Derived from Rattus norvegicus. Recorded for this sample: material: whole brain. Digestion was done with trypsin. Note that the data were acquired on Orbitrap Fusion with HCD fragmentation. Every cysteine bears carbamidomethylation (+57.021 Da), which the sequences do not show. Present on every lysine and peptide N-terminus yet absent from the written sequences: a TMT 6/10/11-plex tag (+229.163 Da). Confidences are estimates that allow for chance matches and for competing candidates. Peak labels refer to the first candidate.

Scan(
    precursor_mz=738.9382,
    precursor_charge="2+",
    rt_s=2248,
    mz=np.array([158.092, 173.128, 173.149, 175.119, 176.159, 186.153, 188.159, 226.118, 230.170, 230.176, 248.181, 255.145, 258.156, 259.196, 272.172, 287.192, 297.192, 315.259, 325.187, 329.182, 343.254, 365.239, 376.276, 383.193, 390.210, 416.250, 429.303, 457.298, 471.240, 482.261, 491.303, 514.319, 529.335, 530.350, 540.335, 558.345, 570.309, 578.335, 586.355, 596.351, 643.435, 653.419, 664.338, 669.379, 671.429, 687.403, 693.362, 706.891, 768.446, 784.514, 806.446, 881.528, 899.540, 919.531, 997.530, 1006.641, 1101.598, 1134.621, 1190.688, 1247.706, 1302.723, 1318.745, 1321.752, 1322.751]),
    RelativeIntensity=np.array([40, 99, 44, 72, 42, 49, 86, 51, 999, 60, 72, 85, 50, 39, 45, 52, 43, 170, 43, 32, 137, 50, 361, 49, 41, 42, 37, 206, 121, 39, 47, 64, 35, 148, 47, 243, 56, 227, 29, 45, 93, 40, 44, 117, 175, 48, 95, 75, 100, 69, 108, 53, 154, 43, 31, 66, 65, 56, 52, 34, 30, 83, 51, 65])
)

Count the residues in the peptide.
Its length is 9 residues.

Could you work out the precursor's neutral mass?
Neutral mass: 1475.862 Da; formula: (m/z − 1.00728) × 2.

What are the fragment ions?
y1 (376.276) | y2 (491.303) | y3 (578.335) | y4 (693.362) | y5 (806.446) | y6 (919.531) | y8 (1134.621) | b1 (343.254) | b2 (457.298) | b3 (558.345) | b4 (671.429) | b5 (784.514) | b6 (899.540) | b8 (1101.598) | b3-18 (540.335) | b4-18 (653.419) | b6-18 (881.528) | a1 (315.259) | a2 (429.303) | a3 (530.350) | a4 (643.435) | internal-NTI (329.182) | tag ion (230.170)

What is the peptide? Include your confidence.
LNTIIDSDK
Estimated confidence: 99%

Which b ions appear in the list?
b1, b2, b3, b4, b5, b6 and b8.

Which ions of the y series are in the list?
y1, y2, y3, y4, y5, y6 and y8.

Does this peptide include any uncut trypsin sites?
Zero missed sites.